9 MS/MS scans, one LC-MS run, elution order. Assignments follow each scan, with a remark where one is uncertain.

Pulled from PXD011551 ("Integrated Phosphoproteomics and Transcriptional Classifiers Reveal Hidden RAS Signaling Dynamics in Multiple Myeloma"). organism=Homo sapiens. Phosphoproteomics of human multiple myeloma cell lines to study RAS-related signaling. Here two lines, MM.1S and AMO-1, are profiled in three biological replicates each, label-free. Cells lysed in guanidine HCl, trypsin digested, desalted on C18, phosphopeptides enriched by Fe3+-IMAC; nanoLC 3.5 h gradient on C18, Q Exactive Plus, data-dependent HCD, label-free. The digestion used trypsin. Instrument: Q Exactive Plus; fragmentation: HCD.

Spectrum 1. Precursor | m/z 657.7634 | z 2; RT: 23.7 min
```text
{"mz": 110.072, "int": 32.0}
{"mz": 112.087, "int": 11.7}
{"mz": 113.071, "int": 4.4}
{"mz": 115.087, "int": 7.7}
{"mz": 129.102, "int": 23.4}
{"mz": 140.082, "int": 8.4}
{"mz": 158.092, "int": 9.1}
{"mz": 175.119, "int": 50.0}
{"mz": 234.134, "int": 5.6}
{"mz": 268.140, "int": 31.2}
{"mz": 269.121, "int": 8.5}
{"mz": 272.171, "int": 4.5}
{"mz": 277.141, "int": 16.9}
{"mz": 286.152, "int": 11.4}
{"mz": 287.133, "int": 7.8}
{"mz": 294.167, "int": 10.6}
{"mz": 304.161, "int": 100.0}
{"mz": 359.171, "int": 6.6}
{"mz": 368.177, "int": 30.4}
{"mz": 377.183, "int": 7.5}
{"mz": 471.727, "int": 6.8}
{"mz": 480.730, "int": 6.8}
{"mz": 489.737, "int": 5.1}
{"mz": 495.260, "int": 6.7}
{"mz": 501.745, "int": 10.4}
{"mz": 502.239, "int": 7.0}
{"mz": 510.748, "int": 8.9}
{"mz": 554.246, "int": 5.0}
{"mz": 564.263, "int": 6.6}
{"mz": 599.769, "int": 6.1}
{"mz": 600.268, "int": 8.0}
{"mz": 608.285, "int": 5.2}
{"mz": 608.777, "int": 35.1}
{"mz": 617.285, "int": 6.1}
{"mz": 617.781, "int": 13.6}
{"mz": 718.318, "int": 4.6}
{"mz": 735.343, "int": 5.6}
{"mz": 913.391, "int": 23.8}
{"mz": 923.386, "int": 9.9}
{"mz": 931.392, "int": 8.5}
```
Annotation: 175.119 y1 +R | 304.161 y2 +E | 294.167 b2 +HR | 158.092 y1-NH3 | 286.152 y2-H2O | 287.133 y2-NH3 | 923.386 y8-H3PO4 | 277.141 b2-NH3 | 564.263 b5-H3PO4 | 913.391 b8-H3PO4 | 608.777 parent-H3PO4(2+) | 110.072 immonium H | 112.087 immonium R-NH3
Assignment: HRS[Phospho]NSFSDER (40%); else HRSNS[Phospho]FSDER (30%); else HRSNSFS[Phospho]DER (15%)
Same sequence; the site is what is uncertain.

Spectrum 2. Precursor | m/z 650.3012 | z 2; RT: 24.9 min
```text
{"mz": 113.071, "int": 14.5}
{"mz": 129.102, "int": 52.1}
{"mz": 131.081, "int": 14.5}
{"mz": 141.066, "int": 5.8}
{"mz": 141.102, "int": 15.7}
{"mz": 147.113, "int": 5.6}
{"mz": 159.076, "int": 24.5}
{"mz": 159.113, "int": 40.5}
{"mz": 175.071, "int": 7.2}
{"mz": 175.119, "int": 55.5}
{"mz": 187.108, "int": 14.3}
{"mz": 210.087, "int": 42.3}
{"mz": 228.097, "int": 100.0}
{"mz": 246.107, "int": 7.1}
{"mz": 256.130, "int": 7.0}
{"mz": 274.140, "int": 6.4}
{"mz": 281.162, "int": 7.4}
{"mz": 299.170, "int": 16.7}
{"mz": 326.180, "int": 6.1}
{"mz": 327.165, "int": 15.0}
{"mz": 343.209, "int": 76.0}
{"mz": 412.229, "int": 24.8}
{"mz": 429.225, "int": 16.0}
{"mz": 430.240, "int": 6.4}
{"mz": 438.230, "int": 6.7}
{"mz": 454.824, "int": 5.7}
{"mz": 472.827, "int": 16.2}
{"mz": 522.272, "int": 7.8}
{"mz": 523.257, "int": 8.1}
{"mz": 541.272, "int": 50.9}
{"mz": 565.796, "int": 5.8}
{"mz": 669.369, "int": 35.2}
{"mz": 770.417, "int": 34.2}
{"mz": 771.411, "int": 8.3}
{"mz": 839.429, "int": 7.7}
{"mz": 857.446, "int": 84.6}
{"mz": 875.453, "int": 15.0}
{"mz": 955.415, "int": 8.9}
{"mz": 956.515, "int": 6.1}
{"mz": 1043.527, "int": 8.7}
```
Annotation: 175.119 y1 +R | 343.209 y3 +PA | 955.415 y8 | 159.076 b2 +AS | 246.107 b3 +S | 326.180 y3-NH3 | 412.229 y4-H3PO4 | 541.272 y5-H3PO4 | 669.369 y6-H3PO4 | 770.417 y7-H3PO4 | 857.446 y8-H3PO4 | 429.225 y8-H3PO4(2+) | 956.515 y9-H3PO4 | 522.272 y10-H3PO4(2+) | 565.796 y11-H3PO4(2+) | 141.066 b2-H2O | 228.097 b3-H2O | 327.165 b4-H2O | 131.081 a2 | 159.113 int(SV-CO) | 175.071 int(SS) | 187.108 int(SV) | 256.130 int(SSV-H2O) | 274.140 int(SSV)
Assignment: ASSVSTKES[Phospho]PAR (99%)
PTMs: phosphorylation on S9
Calculated mass: 1298.5868 Da
Mass error: +0.8 ppm

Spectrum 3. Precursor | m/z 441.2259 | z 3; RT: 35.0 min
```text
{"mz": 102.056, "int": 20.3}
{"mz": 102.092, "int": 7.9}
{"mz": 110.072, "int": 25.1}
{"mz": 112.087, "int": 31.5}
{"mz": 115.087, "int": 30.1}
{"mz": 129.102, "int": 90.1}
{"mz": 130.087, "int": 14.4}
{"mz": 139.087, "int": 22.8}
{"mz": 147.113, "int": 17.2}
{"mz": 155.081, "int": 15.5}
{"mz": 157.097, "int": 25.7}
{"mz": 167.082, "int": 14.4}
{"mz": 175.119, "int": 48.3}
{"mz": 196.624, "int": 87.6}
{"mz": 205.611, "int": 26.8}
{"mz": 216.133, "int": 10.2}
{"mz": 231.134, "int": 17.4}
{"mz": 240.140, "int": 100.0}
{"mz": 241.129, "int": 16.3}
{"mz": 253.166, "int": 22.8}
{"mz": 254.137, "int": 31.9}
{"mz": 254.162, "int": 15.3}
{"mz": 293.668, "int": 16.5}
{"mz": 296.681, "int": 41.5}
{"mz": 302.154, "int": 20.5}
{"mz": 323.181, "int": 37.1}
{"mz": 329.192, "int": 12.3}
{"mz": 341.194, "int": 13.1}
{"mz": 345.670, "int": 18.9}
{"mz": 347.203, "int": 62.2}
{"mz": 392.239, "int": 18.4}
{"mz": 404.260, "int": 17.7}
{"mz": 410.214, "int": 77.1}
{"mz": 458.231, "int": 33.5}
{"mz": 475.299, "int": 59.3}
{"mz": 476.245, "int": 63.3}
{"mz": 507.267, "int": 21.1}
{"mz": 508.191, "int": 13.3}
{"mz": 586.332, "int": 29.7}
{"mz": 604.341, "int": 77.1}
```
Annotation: 147.113 y1 +K | 404.260 y3 +TR | 475.299 y4 +A | 604.341 y5 +E | 341.194 b3 +SPR | 508.191 b4 +S[Phospho] | 129.102 y1-H2O | 130.087 y1-NH3 | 586.332 y5-H2O | 293.668 y5-H2O(2+) | 167.082 b2-H2O | 323.181 b3-H2O | 410.214 b4-H3PO4 | 205.611 b4-H3PO4(2+) | 507.267 b5-H3PO4 | 254.137 b5-H3PO4(2+) | 157.097 a2 | 329.192 int(ATR) | 102.056 immonium E | 112.087 immonium R-NH3
Assignment: SPRS[Phospho]PLEATRK (80%); else S[Phospho]PRSPLEATRK (20%)
Same sequence; the site is what is uncertain.

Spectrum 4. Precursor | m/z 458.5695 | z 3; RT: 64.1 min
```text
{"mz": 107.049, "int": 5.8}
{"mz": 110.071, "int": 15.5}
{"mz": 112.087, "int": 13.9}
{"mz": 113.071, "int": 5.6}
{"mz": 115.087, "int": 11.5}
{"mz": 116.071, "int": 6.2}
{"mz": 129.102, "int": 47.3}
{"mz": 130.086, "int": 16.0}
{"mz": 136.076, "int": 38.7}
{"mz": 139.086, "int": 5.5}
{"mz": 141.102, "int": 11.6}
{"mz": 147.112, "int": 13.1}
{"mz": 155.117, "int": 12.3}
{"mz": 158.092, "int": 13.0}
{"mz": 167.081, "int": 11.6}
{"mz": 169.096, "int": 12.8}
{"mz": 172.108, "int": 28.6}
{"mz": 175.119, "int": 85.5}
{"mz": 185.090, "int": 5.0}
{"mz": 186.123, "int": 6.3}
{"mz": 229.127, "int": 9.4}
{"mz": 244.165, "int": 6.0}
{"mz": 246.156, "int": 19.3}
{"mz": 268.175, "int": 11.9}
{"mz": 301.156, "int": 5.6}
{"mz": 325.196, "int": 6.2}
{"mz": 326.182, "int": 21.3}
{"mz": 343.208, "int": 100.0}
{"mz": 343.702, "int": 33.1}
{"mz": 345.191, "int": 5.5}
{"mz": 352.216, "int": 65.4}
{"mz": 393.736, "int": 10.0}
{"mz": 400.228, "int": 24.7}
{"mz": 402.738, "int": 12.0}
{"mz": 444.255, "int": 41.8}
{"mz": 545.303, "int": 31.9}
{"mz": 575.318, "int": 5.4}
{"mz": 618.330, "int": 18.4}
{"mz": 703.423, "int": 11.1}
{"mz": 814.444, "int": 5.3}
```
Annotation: 175.119 y1 +R | 246.156 y2 +A | 343.208 y3 +P | 172.108 y3(2+) | 444.255 y4 +T | 545.303 y5 +T | 158.092 y1-NH3 | 229.127 y2-NH3 | 325.196 y3-H2O | 326.182 y3-NH3 | 268.175 b2-NH3 | 618.330 b5-H3PO4 | 141.102 int(PA-CO) | 169.096 int(PA) | 112.087 immonium R-NH3 | 136.076 immonium Y
Assignment: KRTYS[Phospho]LTTPAR (80%); else KRT[Phospho]YSLTTPAR (15%)
Same sequence; the site is what is uncertain.

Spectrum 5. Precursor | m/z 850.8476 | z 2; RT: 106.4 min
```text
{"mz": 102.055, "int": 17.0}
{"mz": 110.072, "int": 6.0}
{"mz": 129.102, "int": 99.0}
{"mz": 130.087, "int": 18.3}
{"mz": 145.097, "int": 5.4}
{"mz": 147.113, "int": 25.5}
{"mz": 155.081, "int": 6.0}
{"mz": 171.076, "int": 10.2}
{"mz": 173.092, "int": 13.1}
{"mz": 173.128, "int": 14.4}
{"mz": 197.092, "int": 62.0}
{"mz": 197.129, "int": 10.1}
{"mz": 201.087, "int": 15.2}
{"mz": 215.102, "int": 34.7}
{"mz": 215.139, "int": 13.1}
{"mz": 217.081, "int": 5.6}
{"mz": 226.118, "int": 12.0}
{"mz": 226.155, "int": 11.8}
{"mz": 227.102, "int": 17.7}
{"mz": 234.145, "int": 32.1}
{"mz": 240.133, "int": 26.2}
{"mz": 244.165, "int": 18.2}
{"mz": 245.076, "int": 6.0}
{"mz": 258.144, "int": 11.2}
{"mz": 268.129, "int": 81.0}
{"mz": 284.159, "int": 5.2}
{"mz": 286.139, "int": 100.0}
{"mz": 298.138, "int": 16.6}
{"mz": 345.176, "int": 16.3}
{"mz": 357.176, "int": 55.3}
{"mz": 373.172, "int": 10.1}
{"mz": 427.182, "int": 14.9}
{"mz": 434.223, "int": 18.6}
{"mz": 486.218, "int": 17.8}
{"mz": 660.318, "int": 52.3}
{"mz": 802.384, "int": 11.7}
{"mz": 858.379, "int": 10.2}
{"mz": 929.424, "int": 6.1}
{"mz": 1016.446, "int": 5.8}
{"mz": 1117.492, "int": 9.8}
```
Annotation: 147.113 y1 +K | 234.145 y2 +S | 434.223 y4 +AE | 660.318 y6 +PE | 215.102 b2 +[Acetyl]-AT | 286.139 b3 +A | 357.176 b4 +A | 486.218 b5 +E | 129.102 y1-H2O | 130.087 y1-NH3 | 345.176 y3-H2O | 858.379 y8-H3PO4 | 929.424 y9-H3PO4 | 1016.446 y10-H3PO4 | 1117.492 y11-H3PO4 | 197.092 b2-H2O | 268.129 b3-H2O | 258.144 a3 | 145.097 int(TA-CO) | 155.081 int(TA-H2O) | 173.092 int(TA) | 201.087 int(AE) | 217.081 int(ES) | 227.102 int(EP) | 298.138 int(PEA) | 373.172 int(TAAE) | 427.182 int(EPEA) | 102.055 immonium E
Assignment: [Acetyl]-ATAAETSAS[Phospho]EPEAESK (90%); else [Acetyl]-ATAAETS[Phospho]ASEPEAESK (5%)
Same sequence; the site is what is uncertain.
PTMs: acetylation on the N-terminus and phosphorylation on S9
Calculated mass: 1699.6826 Da
Mass error: -1.1 ppm

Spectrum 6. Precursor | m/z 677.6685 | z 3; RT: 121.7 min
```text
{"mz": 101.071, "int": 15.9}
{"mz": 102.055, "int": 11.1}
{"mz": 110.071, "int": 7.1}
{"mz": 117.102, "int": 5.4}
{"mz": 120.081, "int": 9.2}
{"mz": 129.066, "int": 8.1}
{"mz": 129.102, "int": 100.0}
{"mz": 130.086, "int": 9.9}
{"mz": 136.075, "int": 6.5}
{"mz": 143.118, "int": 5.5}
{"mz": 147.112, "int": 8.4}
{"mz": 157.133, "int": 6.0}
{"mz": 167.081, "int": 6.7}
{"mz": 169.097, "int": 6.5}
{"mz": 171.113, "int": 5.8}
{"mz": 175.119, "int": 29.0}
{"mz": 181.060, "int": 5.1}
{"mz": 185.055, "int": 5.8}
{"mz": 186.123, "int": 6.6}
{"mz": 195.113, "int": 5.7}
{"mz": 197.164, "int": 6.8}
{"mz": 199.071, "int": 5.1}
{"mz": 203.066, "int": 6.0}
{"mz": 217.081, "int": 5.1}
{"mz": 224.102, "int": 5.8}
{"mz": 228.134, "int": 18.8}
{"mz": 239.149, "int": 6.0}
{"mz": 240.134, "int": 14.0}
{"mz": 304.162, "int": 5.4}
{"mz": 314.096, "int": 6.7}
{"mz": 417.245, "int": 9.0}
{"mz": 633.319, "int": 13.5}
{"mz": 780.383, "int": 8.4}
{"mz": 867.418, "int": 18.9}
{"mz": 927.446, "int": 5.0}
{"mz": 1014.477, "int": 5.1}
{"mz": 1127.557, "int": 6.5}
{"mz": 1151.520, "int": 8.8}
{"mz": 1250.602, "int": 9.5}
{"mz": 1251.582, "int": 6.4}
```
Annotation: 175.119 y1 +R | 304.162 y2 +E | 417.245 y3 +I | 633.319 y5 +SE | 780.383 y6 +F | 867.418 y7 +S | 186.123 b2 +KG | 1151.520 y10-H3PO4 | 1250.602 y11-H3PO4 | 169.097 b2-NH3 | 228.134 int(GLG) | 101.071 immonium Q | 102.055 immonium E | 120.081 immonium F
Assignment: KGLGAQKVS[Phospho]SQSFSEIER (50%); else KGLGAQKVSS[Phospho]QSFSEIER (50%)
Same sequence; the site is what is uncertain.

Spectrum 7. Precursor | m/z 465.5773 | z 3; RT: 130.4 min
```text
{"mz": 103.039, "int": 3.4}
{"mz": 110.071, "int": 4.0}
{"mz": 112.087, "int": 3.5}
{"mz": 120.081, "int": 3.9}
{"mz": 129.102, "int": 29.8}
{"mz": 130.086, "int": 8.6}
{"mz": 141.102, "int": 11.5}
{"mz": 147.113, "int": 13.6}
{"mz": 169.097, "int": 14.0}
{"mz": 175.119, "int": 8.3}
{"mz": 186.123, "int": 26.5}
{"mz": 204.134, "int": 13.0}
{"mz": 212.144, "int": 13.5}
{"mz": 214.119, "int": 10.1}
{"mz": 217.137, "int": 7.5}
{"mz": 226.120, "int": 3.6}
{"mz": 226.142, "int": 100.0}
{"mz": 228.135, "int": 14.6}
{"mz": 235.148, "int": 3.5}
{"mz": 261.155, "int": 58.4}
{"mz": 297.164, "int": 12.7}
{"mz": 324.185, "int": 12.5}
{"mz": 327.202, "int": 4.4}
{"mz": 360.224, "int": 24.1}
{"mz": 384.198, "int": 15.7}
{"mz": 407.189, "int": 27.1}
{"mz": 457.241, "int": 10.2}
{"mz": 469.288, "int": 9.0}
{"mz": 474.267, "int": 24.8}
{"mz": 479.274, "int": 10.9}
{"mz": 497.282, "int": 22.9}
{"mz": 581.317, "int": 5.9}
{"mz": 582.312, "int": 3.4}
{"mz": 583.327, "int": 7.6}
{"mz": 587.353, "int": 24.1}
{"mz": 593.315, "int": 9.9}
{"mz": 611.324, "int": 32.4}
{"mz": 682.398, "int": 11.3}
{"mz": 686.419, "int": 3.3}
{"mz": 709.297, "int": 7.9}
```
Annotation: 147.113 y1 +K | 204.134 y2 +G | 261.155 y3 +G | 360.224 y4 +V | 474.267 y5 +N | 587.353 y6 +L | 686.419 y7 +V | 709.297 b6 | 129.102 y1-H2O | 130.086 y1-NH3 | 186.123 y2-H2O | 457.241 y5-NH3 | 297.164 b3-H3PO4 | 384.198 b4-H3PO4 | 497.282 b5-H3PO4 | 611.324 b6-H3PO4 | 214.119 int(NV) | 228.135 int(LN) | 327.202 int(LNV) | 112.087 immonium R-NH3
Assignment: RAS[Phospho]SLNVLNVGGK (65%); else RASS[Phospho]LNVLNVGGK (35%)
Same sequence; the site is what is uncertain.

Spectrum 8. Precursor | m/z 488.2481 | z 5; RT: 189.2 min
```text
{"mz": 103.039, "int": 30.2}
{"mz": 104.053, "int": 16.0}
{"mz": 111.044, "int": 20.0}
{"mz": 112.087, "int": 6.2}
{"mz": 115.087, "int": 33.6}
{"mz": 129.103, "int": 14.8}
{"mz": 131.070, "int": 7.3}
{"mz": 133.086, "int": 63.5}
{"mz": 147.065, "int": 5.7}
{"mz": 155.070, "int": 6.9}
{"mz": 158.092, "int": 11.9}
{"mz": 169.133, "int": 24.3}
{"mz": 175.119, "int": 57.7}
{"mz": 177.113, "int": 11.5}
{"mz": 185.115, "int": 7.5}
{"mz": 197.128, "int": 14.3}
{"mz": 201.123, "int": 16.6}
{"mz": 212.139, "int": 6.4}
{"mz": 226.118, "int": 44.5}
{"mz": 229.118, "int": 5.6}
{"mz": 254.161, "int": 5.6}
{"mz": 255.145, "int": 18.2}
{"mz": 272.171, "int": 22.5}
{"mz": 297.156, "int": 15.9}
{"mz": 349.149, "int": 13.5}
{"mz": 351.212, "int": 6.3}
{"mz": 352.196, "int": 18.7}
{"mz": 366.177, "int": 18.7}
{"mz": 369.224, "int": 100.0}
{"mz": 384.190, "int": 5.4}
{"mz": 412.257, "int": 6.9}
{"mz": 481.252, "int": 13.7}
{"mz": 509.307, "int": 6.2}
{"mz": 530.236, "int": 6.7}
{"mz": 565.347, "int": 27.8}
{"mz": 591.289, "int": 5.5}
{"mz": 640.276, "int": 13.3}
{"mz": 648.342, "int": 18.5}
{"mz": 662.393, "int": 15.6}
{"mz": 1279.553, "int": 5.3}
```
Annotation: 175.119 y1 +R | 272.171 y2 +P | 369.224 y3 +P | 185.115 y3(2+) | 565.347 y5 +PV | 662.393 y6 +P | 229.118 b2 +VE | 1279.553 b11 | 640.276 b11(2+) | 158.092 y1-NH3 | 254.161 y2-H2O | 255.145 y2-NH3 | 351.212 y3-H2O | 352.196 y3-NH3 | 648.342 b6-H3PO4 | 530.236 b9-H2O(2+) | 591.289 b11-H3PO4(2+) | 201.123 a2 | 169.133 int(PV-CO) | 197.128 int(PV) | 226.118 int(PQ) | 297.156 int(APQ) | 384.190 int(PQAS) | 104.053 immonium M | 112.087 immonium R-NH3
Assignment: VERPPS[Phospho]PFSMAPQASLPPVPPR (75%); else VERPPSPFS[Phospho]MAPQASLPPVPPR (15%)
Same sequence; the site is what is uncertain.

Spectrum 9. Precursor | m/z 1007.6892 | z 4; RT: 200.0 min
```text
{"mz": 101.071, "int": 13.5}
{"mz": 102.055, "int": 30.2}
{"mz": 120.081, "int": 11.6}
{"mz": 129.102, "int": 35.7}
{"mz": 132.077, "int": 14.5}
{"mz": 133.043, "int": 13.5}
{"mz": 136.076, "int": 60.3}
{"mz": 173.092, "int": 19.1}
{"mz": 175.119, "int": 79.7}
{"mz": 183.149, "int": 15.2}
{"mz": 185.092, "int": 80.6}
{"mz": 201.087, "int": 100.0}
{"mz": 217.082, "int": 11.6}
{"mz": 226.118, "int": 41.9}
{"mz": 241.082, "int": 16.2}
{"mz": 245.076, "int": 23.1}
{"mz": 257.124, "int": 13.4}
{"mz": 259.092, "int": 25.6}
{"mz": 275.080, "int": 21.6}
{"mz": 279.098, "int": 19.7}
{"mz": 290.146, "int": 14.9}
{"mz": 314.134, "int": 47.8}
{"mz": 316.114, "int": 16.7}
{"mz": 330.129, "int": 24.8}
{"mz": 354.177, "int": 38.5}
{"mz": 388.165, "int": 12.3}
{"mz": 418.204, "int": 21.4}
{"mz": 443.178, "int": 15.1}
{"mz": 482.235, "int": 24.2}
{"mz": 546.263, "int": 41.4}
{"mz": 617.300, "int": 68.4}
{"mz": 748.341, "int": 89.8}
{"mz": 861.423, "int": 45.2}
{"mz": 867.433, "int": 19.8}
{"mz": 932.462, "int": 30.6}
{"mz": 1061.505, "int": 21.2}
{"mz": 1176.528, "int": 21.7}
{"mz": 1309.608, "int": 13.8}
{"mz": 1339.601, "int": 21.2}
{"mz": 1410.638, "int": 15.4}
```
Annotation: 175.119 y1 +R | 290.146 y2 +D | 418.204 y3 +Q | 546.263 y4 +Q | 617.300 y5 +A | 748.341 y6 +M | 861.423 y7 +I | 932.462 y8 +A | 1061.505 y9 +E | 1176.528 y10 +D | 1339.601 y11 +Y | 1410.638 y12 +A | 185.092 b2 +[Acetyl]-AA | 314.134 b3 +E | 443.178 b4 +E | 1309.608 b11 | 173.092 int(AE-CO) | 201.087 int(AE) | 217.082 int(SE) | 226.118 int(PQ) | 241.082 int(EE-H2O) | 245.076 int(DE) | 257.124 int(QQ) | 259.092 int(EE) | 275.080 int(NC[Carbamidomethyl]) | 279.098 int(YD) | 316.114 int(DEA) | 330.129 int(AEE) | 354.177 int(PQQ) | 388.165 int(NC[Carbamidomethyl]L) | 482.235 int(PQQQ) | 101.071 immonium Q | 102.055 immonium E | 133.043 immonium C(cam) | 136.076 immonium Y
Assignment: [Acetyl]-AAEEPQQQKQEPLGS[Phospho]DSEGVNC[Carbamidomethyl]LAYDEAIMAQQDR (45%); else [Acetyl]-AAEEPQQQKQEPLGSDS[Phospho]EGVNC[Carbamidomethyl]LAYDEAIMAQQDR (45%)
Same sequence; the site is what is uncertain.